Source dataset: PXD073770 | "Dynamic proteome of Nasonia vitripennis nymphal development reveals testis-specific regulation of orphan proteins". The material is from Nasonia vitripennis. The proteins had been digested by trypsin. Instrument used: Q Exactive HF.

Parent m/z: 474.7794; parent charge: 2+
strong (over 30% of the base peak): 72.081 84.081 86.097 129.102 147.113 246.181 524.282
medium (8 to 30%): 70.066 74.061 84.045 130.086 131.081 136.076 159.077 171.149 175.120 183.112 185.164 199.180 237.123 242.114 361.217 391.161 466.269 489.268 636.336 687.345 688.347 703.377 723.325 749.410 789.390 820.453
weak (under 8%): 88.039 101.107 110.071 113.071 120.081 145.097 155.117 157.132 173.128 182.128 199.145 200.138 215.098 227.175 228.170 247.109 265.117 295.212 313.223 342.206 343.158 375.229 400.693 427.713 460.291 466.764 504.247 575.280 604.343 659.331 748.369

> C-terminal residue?
That is lysine (K).

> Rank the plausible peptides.
KAIFGADVK
Certainty: 0.99

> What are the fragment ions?
147.113 y(1) +K
246.181 y(2) +V
489.268 y(5) +GAD
636.336 y(6) +F
749.410 y(7) +I
820.453 y(8) +A
200.138 b(2) +KA
313.223 b(3) +I
460.291 b(4) +F
703.377 b(7) +GAD
129.102 y(1)-H2O
130.086 y(1)-NH3
228.170 y(2)-H2O
182.128 b(2)-H2O
183.112 b(2)-NH3
295.212 b(3)-H2O
101.107 a(1)
466.269 precursor-NH3^2
343.158 int. GADV
391.161 int. FGAD
72.081 imm V
84.081 imm K-NH3
86.097 imm L/I
88.039 imm D
120.081 imm F